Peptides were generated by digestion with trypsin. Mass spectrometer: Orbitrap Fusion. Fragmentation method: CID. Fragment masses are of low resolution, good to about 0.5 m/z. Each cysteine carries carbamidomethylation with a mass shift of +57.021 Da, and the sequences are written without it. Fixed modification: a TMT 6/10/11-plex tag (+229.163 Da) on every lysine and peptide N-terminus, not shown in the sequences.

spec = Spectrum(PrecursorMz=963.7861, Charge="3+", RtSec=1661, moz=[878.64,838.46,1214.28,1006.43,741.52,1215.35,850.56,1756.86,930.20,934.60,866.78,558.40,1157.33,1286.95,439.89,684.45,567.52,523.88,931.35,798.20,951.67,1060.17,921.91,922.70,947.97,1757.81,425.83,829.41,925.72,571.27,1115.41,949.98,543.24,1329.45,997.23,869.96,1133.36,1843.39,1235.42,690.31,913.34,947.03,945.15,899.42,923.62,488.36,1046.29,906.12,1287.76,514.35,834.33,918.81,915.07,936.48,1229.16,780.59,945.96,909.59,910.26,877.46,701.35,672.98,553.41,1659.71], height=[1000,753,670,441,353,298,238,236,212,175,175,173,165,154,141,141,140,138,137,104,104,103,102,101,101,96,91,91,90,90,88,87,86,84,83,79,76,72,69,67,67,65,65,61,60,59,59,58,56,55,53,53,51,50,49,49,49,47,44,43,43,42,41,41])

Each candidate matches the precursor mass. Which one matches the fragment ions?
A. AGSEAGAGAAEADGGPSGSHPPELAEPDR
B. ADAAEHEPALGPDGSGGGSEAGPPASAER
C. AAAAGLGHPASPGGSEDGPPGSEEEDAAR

AAAAGLGHPASPGGSEDGPPGSEEEDAAR, choice C. The number of matched b and y ions is 2 for A, 5 for B and 30 for C.

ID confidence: very strong, 99%
Fragment annotation: 439.89 (b8^2+), 488.36 (b9^2+), 514.35 (b4), 523.88 (b10^2+), 543.24 (y5-H2O or a5), 553.41 (b5-H2O), 567.52 (b11^2+), 571.27 (b5), 672.98 (b14^2+), 684.45 (b6), 690.31 (y6), 741.52 (b7), 829.41 (b17-H2O^2+), 838.46 (b17^2+), 850.56 (a8), 866.78 (b18^2+), 869.96 (y18-H2O^2+), 878.64 (b8 or y18^2+), 913.34 (y19-H2O^2+), 1006.43 (y21^2+), 1157.33 (y11), 1214.28 (y12), 1215.35 (y12 isotope), 1286.95 (b26^2+ or y28-NH3^2+), 1329.45 (y13), 1659.71 (y17), 1756.86 (y18), 1757.81 (y18 isotope)